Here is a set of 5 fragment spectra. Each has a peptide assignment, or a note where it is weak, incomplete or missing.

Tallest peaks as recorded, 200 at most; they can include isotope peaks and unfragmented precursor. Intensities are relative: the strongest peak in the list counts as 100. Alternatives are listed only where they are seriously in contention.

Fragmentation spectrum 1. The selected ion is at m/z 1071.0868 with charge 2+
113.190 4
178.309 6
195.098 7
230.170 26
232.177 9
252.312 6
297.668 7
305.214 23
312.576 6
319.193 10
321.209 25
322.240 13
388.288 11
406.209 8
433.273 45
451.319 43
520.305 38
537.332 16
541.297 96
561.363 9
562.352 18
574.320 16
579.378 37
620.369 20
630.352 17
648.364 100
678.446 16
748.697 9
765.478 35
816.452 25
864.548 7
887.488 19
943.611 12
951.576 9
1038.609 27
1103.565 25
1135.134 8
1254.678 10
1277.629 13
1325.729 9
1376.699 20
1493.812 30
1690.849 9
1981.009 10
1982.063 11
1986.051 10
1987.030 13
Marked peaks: 648.364 (b3), 433.273 (b1), 451.319 (y1), 520.305 (b2), 579.378 (y2), 765.478 (y4), 1493.812 (y12), 1038.609 (y7), 816.452 (b5), 1103.565 (b8), 305.214 (intact tag), 1376.699 (b11), 620.369 (a3), 887.488 (b6), 562.352 (y2-NH3), 630.352 (b3-H2O), 678.446 (y3), 1277.629 (b10), 1254.678 (y9), 951.576 (y6), 561.363 (y2-H2O), 1325.729 (y10), 1690.849 (b14), 864.548 (y5)
Call: (tmtpro)-QSQPAATDSSVSVQK(tmtpro)
P(correct): 0.99
Also possible: none in contention
Mods: a TMTpro tag on the N-terminus and a TMTpro tag on K15
Formula: C78[13C]14H155N21[15N]4O32
Calculated monoisotopic mass: 2140.1621 Da
Taxon: Mus musculus
Order not fixed by the main ion series: P4-A5, T7-D8

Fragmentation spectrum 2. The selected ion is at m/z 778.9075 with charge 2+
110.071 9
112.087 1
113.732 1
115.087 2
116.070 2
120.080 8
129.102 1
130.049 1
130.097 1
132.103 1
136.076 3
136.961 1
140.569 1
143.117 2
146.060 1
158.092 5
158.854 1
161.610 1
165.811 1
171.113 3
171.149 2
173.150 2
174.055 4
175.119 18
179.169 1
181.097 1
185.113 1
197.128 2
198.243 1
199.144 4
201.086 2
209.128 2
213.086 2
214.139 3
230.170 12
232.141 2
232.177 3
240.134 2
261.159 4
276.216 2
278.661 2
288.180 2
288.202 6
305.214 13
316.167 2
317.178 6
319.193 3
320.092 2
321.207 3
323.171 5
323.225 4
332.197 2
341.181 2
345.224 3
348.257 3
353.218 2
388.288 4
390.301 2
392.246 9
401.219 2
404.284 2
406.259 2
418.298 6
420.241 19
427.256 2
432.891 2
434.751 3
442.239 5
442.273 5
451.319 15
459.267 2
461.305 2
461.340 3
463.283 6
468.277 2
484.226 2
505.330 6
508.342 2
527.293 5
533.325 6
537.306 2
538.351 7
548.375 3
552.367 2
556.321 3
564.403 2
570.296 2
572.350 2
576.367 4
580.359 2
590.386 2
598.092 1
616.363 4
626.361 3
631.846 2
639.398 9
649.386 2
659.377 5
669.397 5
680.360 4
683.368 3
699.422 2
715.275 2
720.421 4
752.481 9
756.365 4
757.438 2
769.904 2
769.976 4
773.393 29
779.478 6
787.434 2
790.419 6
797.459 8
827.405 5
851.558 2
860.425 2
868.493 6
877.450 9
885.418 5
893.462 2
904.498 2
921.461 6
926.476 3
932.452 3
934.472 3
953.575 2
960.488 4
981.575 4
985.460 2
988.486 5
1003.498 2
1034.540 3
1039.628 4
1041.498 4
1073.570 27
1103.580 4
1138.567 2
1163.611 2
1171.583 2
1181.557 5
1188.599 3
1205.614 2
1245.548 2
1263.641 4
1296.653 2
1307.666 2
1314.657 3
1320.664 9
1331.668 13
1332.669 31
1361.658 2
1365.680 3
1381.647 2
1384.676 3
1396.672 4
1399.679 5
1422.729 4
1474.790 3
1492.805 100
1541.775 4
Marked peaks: 773.393 (y6-NH3), 1073.570 (y9-CH4SO), 420.241 (b1), 175.119 (y1), 305.214 (intact tag), 877.450 (y7), 392.246 (a1), 505.330 (a2), 288.202 (y2), 533.325 (b2), 921.461 (b5-CH4SO), 790.419 (y6), 158.092 (y1-NH3), 442.239 (y4-NH3), 680.360 (b3), 960.488 (y8-CH4SO), 616.363 (b3-CH4SO), 1034.540 (b6-CH4SO), 345.224 (y3), 572.350 (y5), 860.425 (y7-NH3), 985.460 (b5), 459.267 (y4), 769.904 (precursor-H2O²⁺), 1205.614 (b8-CH4SO), 112.087 (imm R-NH3)
Call: (tmtpro)-DLM(ox)SW(diox)INGIR
P(correct): 0.90
Also possible: none in contention
Mods: a TMTpro tag on the N-terminus, oxidation on M3 and dioxidation on W5
Formula: C61[13C]7H110N16[15N]2O21S
Calculated monoisotopic mass: 1555.7989 Da
Taxon: Mus musculus
Order not fixed by the main ion series: none

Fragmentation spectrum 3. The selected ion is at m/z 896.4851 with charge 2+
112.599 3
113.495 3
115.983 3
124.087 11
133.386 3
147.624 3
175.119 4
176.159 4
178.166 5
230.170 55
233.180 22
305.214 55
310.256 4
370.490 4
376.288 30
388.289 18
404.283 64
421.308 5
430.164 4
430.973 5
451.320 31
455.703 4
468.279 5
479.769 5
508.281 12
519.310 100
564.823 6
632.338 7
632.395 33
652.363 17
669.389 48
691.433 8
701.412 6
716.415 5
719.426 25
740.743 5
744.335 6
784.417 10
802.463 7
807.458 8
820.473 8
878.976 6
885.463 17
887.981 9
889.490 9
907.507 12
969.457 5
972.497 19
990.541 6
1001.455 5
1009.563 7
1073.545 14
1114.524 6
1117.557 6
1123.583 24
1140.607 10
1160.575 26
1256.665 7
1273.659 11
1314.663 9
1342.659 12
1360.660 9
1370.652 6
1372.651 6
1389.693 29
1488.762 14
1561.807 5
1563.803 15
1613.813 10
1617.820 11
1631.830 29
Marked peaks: 519.310 (b2), 404.283 (b1), 305.214 (intact tag), 669.389 (y2), 632.395 (b3), 451.320 (y1), 376.288 (a1), 1160.575 (y7), 719.426 (b4), 1123.583 (b8), 972.497 (y5), 652.363 (y2-NH3), 885.463 (y4), 1073.545 (y6), 907.507 (b6), 1273.659 (y8), 784.417 (y3), 889.490 (b6-H2O), 691.433 (a4), 820.473 (b5), 802.463 (b5-H2O), 990.541 (b7-H2O), 701.412 (b4-H2O)
Call: (tmtpro)-VDLSTSTDW(diox)K(tmtpro)
P(correct): 0.90
Also possible: none in contention
Mods: a TMTpro tag on the N-terminus, dioxidation on W9 and a TMTpro tag on K10
Formula: C66[13C]14H128N14[15N]4O27
Calculated monoisotopic mass: 1790.9547 Da
Taxon: Mus musculus
Order not fixed by the main ion series: none

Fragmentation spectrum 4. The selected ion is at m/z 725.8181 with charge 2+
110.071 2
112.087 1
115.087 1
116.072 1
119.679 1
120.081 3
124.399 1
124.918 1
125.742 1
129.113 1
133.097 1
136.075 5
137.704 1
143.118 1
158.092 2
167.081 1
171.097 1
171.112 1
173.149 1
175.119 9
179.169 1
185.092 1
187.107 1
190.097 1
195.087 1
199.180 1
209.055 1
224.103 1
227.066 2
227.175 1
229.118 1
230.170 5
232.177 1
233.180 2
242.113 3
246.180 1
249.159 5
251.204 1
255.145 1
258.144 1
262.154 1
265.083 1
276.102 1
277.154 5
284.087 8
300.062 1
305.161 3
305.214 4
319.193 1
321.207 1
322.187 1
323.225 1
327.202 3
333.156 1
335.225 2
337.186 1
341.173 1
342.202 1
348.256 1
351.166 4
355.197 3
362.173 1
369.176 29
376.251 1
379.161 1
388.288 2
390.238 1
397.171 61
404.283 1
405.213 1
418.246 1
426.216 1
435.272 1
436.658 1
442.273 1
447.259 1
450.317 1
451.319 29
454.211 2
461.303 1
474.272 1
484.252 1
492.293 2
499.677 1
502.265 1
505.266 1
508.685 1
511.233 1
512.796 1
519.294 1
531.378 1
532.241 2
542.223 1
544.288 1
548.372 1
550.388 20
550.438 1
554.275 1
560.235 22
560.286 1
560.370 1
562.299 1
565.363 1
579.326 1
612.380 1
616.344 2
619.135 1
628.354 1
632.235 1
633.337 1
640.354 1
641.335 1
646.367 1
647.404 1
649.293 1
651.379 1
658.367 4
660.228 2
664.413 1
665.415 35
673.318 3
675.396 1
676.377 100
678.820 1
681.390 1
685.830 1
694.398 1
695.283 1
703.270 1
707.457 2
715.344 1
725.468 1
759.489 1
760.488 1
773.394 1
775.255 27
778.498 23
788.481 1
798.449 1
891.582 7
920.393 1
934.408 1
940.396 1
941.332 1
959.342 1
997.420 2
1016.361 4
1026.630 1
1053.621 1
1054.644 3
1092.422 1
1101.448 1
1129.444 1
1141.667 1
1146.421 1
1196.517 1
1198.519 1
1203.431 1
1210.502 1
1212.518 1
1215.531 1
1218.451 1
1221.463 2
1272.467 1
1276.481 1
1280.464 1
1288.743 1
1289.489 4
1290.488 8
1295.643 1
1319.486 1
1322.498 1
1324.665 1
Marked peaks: 676.377 (y6), 775.255 (b4), 175.119 (y1), 305.214 (intact tag), 658.367 (y6-H2O), 1016.361 (b7), 120.081 (imm F), 305.161 (y2-NH3), 355.197 (internal PSGL), 242.113 (internal PSG), 454.211 (b1), 158.092 (y1-NH3), 660.228 (b3), 492.293 (y4), 997.420 (y9), 502.265 (internal PSGLF), 1129.444 (b8), 224.103 (internal PSG-H2O), 322.187 (y2), 511.233 (b2), 426.216 (a1), 959.342 (b6), 579.326 (y5), 632.235 (a3), 1101.448 (a8), 562.299 (y5-NH3), 418.246 (y3-NH3), 940.396 (y8), 405.213 (internal SGLF), 941.332 (b6-H2O), 435.272 (y3), 112.087 (imm R-NH3), 258.144 (internal SGL), 773.394 (y7-H2O), 129.113 (imm R)
Call: [+304.2071]-C[+45.9877]GC[+45.9877]DPSGLFR
P(correct): 0.90
Also possible: none in contention
Taxon: Mus musculus

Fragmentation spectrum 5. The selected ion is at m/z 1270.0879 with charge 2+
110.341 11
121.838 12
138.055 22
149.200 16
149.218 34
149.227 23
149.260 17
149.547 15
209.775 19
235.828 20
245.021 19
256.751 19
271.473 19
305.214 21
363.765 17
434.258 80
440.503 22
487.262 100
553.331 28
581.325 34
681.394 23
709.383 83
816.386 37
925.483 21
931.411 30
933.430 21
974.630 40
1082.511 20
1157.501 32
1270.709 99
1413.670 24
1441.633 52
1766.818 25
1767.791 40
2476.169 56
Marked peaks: 487.262 (y5), 709.383 (b3), 434.258 (b1), 816.386 (y8), 581.325 (b2), 1157.501 (y11), 931.411 (y9), 553.331 (a2), 681.394 (a3), 305.214 (intact tag)
Call: (tmtpro)-EFQPLDAM(ox)EPEDEAEPSAGR picked at isotope +1
P(correct): 0.80
Also possible: (tmtpro)-EFQP(ox)LDAMEPEDEAEPSAGR picked at isotope +1 (0.05)
The peaks do not settle the modification site.
Taxon: Mus musculus

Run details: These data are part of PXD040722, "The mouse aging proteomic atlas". The sample originates from Mus musculus. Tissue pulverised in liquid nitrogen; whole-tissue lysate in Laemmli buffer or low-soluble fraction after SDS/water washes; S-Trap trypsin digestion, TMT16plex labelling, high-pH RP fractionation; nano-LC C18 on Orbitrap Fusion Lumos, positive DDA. The peptides result from digestion with trypsin. Tandem mass spectra were obtained on Orbitrap Fusion Lumos.